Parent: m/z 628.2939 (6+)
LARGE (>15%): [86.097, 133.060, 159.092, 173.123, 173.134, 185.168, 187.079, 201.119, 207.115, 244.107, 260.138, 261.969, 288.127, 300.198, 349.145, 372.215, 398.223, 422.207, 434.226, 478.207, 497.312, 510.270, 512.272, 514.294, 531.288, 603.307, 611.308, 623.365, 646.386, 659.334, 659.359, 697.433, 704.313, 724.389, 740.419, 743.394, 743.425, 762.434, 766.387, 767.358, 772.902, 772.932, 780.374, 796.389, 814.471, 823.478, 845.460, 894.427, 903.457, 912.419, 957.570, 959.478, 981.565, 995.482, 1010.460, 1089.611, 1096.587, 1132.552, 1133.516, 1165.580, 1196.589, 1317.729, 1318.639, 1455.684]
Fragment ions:
imm L/I: 86.097
imm W: 159.092
b6: 697.433
y16+++: 704.313
y6: 766.387
y7: 894.427
y14++: 912.419
y8: 995.482
y9: 1132.552
y10: 1318.639
y11: 1455.684
Match: SLVLQRPQTWADC[+57.0215]VTWAC[+57.0215]HHWHTQYSNNIR
Posterior probability: 90%
Close rivals: none
Calculated monoisotopic mass: 3763.7637 Da
Error: -11.7 ppm
Matched intensity: 25%
Bonds covered: 9 of 29
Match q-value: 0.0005
Source protein: Ubiquitin-like modifier-activating enzyme 1 (UBA1, P22314)
Residues: 694-723
Neutral mass: 3763.720 Da
Order taken from the database: S1-R6, P7-V14, T15-W16, A17-H19, Y25-R30

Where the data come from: Organism(s): Homo sapiens. Recorded for this sample: material: induced pluripotent stem cells; strain: 32R1-P32. Enzyme: trypsin. Acquisition instrument: TripleTOF 5600.